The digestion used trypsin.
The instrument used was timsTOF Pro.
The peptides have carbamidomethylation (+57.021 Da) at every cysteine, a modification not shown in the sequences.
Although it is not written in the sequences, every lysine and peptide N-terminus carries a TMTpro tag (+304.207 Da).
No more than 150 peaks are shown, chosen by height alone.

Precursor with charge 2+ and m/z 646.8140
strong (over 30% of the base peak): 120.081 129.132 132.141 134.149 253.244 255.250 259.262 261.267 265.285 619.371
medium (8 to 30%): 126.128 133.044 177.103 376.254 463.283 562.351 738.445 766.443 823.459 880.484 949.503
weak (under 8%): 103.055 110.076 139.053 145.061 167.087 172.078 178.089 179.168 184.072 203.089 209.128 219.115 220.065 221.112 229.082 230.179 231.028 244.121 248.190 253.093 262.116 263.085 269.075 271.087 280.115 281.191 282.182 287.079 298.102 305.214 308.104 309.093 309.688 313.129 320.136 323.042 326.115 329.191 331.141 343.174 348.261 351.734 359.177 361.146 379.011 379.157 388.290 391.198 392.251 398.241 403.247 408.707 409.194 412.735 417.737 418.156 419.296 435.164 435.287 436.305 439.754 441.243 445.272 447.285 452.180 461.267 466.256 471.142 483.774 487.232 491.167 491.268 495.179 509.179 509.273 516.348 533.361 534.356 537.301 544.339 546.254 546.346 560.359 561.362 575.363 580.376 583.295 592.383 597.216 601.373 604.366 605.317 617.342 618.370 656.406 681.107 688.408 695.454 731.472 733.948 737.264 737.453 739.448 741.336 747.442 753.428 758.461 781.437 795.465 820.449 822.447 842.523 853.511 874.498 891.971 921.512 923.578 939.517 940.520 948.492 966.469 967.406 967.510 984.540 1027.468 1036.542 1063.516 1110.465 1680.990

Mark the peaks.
[(120.081, "immonium F"), (126.128, "tag reporter"), (129.132, "tag reporter"), (132.141, "tag reporter"), (133.044, "immonium C(cam)"), (134.149, "tag reporter"), (145.061, "int. GS"), (262.116, "int. GFG"), (305.214, "tag ion"), (308.104, "y2-18"), (326.115, "y2"), (348.261, "a1"), (376.254, "b1"), (391.198, "int. SVGF"), (435.287, "a2"), (445.272, "b2-18"), (463.283, "b2"), (509.179, "y5-18"), (534.356, "a3"), (544.339, "b3-18"), (562.351, "b3"), (601.373, "b4-18"), (619.371, "b4"), (738.445, "a5"), (739.448, "a5 iso1"), (766.443, "b5"), (795.465, "a6"), (823.459, "b6"), (880.484, "b7"), (939.517, "a8"), (940.520, "a8 iso1"), (949.503, "b8-18"), (967.510, "b8")]

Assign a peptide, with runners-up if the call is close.
ASVGFGGSCF, very high, 99%